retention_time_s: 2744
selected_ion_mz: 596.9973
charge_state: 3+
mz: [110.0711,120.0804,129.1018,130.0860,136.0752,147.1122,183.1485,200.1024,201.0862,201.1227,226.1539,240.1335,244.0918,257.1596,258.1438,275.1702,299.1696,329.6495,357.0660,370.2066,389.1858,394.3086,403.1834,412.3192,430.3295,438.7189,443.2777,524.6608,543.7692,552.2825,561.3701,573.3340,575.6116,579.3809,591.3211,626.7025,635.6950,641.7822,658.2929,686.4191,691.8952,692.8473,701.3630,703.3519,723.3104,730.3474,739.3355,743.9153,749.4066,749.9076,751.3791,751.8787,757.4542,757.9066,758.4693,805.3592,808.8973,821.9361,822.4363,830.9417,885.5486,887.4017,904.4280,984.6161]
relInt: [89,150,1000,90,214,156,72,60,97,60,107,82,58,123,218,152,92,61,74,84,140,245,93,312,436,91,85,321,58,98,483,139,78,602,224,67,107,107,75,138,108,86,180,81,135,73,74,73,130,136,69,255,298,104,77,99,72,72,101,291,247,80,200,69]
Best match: KYDHNFVKAINAIQK
Estimated confidence: very strong, 99%
Calculated monoisotopic mass: 1787.9683 Da; Precursor mass error: +1.0 ppm; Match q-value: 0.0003; Neutral mass: 1787.970 Da; Order not fixed by the main ion series: H4-N5, N11-A12
Labelled peaks:
immonium H	110.0711
immonium F	120.0804
y_1-H2O	129.1018
y_1-NH3	130.0860
immonium Y	136.0752
y_1	147.1122
y_2-H2O	257.1596
y_2-NH3	258.1438
y_2	275.1702
int. AIN	299.1696
b_5++	329.6495
int. AINA	370.2066
b_6++	403.1834
y_8++	443.2777
b_9-NH3++	543.7692
b_9++	552.2825
y_5	573.3340
prec-NH3+++	591.3211
b_5	658.2929
y_6	686.4191
y_12++	691.8952
b_12-NH3++	692.8473
b_12++	701.3630
y_13++	749.4066
y_13++ iso1	749.9076
y_7	757.4542
b_13++	757.9066
b_6	805.3592
b_14++	821.9361
b_14++ iso1	822.4363
y_14++	830.9417
y_8	885.5486
b_7-NH3	887.4017
b_7	904.4280
y_9	984.6161

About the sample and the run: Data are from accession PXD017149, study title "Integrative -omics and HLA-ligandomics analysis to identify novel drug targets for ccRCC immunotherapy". Biological source: Homo sapiens. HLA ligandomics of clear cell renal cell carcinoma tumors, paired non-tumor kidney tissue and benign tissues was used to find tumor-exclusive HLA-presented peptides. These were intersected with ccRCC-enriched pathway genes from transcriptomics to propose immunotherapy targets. Sample details: material: tumor tissue; clinical group: clear cell renal cell carcinoma; extract: HLA class II peptides (Tü39 and L243 immunoprecipitation). Digestion enzyme: none used. Fragment spectra were generated by HCD and measured on LTQ Orbitrap.